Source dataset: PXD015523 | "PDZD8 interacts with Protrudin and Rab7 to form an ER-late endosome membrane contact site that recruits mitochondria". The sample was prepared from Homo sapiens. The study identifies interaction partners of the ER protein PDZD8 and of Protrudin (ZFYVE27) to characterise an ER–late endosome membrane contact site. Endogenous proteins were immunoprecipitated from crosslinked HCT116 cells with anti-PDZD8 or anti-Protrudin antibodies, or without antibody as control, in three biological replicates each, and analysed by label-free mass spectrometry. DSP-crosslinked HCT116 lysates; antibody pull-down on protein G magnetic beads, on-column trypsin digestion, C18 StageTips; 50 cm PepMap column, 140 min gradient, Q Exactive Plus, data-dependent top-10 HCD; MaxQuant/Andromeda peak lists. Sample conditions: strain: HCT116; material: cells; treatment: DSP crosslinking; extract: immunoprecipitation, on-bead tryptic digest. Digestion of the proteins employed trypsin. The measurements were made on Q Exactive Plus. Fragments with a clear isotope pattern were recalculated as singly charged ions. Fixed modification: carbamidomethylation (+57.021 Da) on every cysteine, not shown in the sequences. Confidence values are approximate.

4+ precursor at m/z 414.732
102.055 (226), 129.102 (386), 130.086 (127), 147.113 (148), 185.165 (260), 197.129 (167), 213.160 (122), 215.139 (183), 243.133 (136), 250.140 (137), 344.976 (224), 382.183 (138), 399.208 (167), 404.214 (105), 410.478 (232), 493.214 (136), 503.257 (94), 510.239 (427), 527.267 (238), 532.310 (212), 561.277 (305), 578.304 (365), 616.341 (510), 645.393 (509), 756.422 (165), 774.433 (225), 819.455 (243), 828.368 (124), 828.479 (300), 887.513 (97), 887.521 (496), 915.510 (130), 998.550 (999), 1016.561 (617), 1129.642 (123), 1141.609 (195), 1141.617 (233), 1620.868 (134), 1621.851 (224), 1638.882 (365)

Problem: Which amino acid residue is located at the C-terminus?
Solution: K, that is, lysine.

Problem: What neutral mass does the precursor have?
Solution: 1654.899 Da, i.e. (m/z − 1.00728) × 4.

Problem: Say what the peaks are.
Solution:
  147.113 y1 +K
  404.214 y3 +QE
  532.310 y4 +K
  645.393 y5 +L
  774.433 y6 +E
  887.521 y7 +L
  1016.561 y8 +E
  1129.642 y9 +L
  399.208 b3 +QRN
  527.267 b4 +Q
  129.102 y1-H2O
  130.086 y1-NH3
  756.422 y6-H2O
  998.550 y8-H2O
  382.183 b3-NH3
  510.239 b4-NH3
  410.478 precursor-NH3(4+)
  215.139 internal LE-CO
  243.133 internal LE
  102.055 E immonium

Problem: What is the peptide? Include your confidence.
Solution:
1. QRNQLELELKQEK, very high, 99%

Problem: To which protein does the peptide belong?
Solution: Isoform 3 of Protein RUFY3 (RUFY3, Q7L099-3), residues 485 to 497 (not unique: other genes encoding it, 1).

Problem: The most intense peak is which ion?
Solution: m/z 998.550 is identified as y8-H2O, representing the last 8 residues (ELELKQEK), charge 1+ after loss of water.